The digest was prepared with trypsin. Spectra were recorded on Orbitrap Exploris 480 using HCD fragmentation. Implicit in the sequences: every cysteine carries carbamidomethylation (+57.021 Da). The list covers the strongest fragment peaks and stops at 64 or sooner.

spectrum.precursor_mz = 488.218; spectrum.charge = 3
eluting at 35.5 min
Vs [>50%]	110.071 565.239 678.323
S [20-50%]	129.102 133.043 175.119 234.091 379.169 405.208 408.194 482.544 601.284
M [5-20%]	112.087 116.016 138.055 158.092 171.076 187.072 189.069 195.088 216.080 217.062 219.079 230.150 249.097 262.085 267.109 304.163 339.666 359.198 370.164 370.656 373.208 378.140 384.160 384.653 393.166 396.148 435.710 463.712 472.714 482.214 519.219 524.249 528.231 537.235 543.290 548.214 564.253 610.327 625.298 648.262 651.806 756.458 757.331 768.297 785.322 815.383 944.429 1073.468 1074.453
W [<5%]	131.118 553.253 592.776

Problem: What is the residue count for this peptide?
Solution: Residue count: 11.

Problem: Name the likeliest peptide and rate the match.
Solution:
- CTKEEHLCTQ[+0.9840]R (high)

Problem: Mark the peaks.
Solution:
175.119  y1
304.163  y2
405.208  y3
565.239  y4
678.323  y5
339.666  y5++
815.383  y6
408.194  y6++
944.429  y7
472.714  y7++
1073.468  y8
537.235  y8++
601.284  y9++
651.806  y10++
262.085  b2
519.219  b4
648.262  b5
785.322  b6
393.166  b6++
158.092  y1-NH3
548.214  y4-NH3
463.712  y7-H2O++
528.231  y8-H2O++
592.776  y9-NH3++
768.297  b6-NH3
384.160  b6-H2O++
384.653  b6-NH3++
133.043  a1
234.091  a2
757.331  a6
482.214  precursor-H2O+++
482.544  precursor-NH3+++
230.150  internal TK
249.097  internal EH-H2O
267.109  internal EH
378.140  internal EEH-H2O
396.148  internal EEH
524.249  internal KEEH
110.071  immonium H
112.087  immonium R-NH3

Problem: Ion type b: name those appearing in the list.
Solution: b2, b4, b5 and b6.